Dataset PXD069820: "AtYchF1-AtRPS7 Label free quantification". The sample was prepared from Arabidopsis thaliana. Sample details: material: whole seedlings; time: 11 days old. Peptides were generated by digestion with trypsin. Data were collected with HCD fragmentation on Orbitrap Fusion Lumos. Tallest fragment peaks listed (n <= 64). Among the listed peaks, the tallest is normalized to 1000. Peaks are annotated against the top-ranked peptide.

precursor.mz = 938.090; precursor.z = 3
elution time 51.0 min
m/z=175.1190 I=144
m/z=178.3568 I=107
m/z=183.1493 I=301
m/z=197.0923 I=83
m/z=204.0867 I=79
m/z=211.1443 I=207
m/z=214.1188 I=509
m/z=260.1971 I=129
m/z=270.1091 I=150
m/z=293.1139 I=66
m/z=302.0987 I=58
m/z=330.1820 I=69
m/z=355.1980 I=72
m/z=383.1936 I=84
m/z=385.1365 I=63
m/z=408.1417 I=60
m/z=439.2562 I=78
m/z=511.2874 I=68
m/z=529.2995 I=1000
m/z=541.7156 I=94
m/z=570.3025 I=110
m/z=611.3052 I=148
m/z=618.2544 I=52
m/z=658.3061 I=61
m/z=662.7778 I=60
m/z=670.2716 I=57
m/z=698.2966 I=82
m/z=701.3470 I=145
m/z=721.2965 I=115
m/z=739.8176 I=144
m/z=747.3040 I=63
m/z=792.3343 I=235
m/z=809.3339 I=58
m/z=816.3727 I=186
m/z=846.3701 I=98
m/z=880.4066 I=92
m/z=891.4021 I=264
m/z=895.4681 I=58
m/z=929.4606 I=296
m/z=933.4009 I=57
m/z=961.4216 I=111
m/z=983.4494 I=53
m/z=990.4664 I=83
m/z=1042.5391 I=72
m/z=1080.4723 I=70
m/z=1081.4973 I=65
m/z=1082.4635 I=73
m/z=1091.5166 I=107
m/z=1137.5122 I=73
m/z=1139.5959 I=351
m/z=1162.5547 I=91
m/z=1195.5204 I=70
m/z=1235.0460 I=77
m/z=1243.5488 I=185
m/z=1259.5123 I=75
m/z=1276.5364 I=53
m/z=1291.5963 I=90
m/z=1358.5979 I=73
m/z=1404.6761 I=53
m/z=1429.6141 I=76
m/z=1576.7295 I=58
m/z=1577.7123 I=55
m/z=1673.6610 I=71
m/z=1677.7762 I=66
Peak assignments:
- y2, 260.20
- internal GDP, 270.11
- internal DGE, 302.10
- internal PGDL, 383.19
- internal DGDP, 385.14
- internal YED, 408.14
- internal PILD, 439.26
- y5-H2O, 511.29
- y5, 529.30
- y11++, 570.30
- internal PILDGD, 611.31
- b6, 618.25
- y7, 701.35
- b7, 747.30
- y8, 816.37
- b8, 846.37
- y9, 929.46
- b9, 933.40
- y10, 1042.54
- b10, 1080.47
- y11, 1139.60
- b11, 1243.55
- b15, 1673.66
First choice: GMKDGEEVSFYEDGEPILDGDPGDLK
Estimated confidence: 99%
Mods: none
Monoisotopic mass: 2811.2433 Da
Explained intensity: 45%
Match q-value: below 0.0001
Precursor neutral mass: 2811.248 Da